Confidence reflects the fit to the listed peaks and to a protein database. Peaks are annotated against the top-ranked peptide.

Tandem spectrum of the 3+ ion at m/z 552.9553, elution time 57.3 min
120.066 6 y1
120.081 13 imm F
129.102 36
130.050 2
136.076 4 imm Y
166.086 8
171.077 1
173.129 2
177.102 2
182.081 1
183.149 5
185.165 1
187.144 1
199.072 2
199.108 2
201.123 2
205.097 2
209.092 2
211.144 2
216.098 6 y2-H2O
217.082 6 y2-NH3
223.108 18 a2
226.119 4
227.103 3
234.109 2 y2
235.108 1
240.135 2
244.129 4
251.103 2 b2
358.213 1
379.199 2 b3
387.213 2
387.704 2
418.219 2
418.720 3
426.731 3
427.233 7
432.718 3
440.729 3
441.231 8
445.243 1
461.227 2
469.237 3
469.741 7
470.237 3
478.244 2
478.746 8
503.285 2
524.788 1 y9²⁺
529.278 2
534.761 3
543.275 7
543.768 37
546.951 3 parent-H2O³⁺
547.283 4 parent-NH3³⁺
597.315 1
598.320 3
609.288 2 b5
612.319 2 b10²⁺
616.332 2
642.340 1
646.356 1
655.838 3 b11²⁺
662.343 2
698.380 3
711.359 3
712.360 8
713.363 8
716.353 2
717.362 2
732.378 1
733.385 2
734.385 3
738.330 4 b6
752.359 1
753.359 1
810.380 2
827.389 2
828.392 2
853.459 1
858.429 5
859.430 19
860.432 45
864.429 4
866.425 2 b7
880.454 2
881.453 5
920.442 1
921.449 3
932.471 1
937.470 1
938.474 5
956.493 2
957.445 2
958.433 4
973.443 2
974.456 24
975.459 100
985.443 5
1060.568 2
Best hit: SYKTEEKPIFSLNT (prob. 90%)
Modifications: none; Molecular formula: C75H117N17O25; Calculated monoisotopic mass: 1655.8407 Da; Precursor mass error: +2.1 ppm; Intensity explained: 14%; Cleavages seen: 9 of 13; From protein: ATP synthase F(1) complex subunit gamma, mitochondrial (ATP5F1C, P36542); Species: Homo sapiens; Measured neutral mass: 1655.844 Da; Residues the ladder does not order: S1-Y2, T4-E5, P8-F10

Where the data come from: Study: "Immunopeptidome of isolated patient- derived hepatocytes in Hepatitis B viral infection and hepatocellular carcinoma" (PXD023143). The sample was sourced from Homo sapiens. Conditions of this sample: extract: HLA-I bound peptides (immunoprecipitation). The experiment did not involve protease digestion of the sample. Instrument and fragmentation method: Orbitrap Fusion Lumos, HCD.